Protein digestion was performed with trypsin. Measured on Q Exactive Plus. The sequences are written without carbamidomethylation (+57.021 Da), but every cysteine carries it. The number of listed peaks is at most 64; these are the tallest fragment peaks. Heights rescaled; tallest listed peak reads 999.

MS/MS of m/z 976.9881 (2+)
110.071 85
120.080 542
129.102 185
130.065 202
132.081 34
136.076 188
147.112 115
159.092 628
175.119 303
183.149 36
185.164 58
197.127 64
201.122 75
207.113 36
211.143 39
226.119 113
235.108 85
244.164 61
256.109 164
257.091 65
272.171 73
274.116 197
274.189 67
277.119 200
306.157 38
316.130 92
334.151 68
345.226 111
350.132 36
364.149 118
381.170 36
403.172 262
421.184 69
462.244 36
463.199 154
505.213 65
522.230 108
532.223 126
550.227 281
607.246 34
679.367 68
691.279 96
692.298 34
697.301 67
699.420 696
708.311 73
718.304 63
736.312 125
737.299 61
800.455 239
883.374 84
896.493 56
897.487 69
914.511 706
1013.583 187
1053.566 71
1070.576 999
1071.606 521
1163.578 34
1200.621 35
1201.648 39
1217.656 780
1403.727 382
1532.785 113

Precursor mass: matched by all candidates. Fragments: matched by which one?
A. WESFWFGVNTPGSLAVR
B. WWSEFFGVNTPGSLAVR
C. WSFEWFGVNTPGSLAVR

Option: C; peptide: WSFEWFGVNTPGSLAVR. How many b and y ions does each candidate match? 14 for A, 11 for B and 16 for C.

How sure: 0.99
Peak labels:
120.080  imm F
159.092  imm W
175.119  y1
201.122  internal-SL
207.113  internal-SF-CO
235.108  internal-SF
256.109  b2-H2O
274.116  b2
274.189  y2
277.119  internal-FE
316.130  internal-EW
345.226  y3
364.149  internal-SFE
403.172  b3-H2O
421.184  b3
463.199  internal-FEW
522.230  a4
532.223  b4-H2O
550.227  b4
699.420  y7
708.311  a5
718.304  b5-H2O
736.312  b5
800.455  y8
883.374  b6
896.493  y9-H2O
897.487  y9-NH3
914.511  y9
1013.583  y10
1053.566  y11-NH3
1070.576  y11
1200.621  y12-NH3
1217.656  y12
1403.727  y13
1532.785  y14